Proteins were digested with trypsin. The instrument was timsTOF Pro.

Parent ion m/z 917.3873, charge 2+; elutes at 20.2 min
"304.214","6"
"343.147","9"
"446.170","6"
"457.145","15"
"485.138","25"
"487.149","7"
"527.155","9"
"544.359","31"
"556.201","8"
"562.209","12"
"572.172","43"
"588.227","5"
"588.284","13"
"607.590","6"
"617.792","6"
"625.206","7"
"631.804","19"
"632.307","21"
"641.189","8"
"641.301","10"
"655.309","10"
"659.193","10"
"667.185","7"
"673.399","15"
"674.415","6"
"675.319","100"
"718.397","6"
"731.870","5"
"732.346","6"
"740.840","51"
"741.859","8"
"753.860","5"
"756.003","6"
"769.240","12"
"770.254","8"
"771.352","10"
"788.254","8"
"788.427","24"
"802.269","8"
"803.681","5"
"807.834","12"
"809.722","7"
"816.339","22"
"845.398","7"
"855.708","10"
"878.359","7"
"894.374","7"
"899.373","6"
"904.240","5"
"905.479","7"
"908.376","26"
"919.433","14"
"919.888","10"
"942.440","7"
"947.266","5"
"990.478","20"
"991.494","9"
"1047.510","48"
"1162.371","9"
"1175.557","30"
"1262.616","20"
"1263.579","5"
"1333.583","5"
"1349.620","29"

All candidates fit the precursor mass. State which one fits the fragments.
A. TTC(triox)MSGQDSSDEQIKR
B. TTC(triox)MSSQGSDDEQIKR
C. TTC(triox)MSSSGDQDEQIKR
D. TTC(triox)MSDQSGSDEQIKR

(B)
Looking at matched b and y ions, we get 11 for A, 16 for B, 14 for C and 11 for D.

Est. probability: 90%
Matched peaks:
- 675.319: y12^2
- 740.840: y13^2
- 1047.510: y9
- 572.172: b5
- 544.359: y4
- 1175.557: y10
- 1349.620: y12
- 908.376: parent-18^2
- 485.138: b4
- 788.427: y6
- 816.339: y14^2
- 632.307: y11^2 iso1
- 1262.616: y11
- 990.478: y8
- 631.804: y11^2
- 457.145: a4
- 673.399: y5
- 588.284: y10^2
- 807.834: y14-17^2
- 769.240: b7-18
- 659.193: b6
- 641.189: b6-18